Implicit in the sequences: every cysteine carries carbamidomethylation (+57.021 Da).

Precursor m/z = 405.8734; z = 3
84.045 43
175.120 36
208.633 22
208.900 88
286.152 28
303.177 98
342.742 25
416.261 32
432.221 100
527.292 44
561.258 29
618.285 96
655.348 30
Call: LREQAGEEQR
Assignment confidence: 0.99
Formula: C48H82N18O19; Mass error: -1.6 ppm; Explained intensity: 75%; From protein: Chromosome segregation ATPase (RAM_14190, A0A9R0NVD5); Organism: Amycolatopsis mediterranei; Stretches of unproven order: L1-Q4
Peak assignments:
imm(E-H2O)	84.045
y1	175.120
y2-NH3	286.152
y2	303.177
y3	432.221
b4	527.292
y4	561.258
y5	618.285
b6	655.348

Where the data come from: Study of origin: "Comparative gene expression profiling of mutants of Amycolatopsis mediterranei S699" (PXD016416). The biological material was derived from Amycolatopsis mediterranei S699. Sample details: material: cells. The proteins had been digested by trypsin. The peptides were measured on Q Exactive.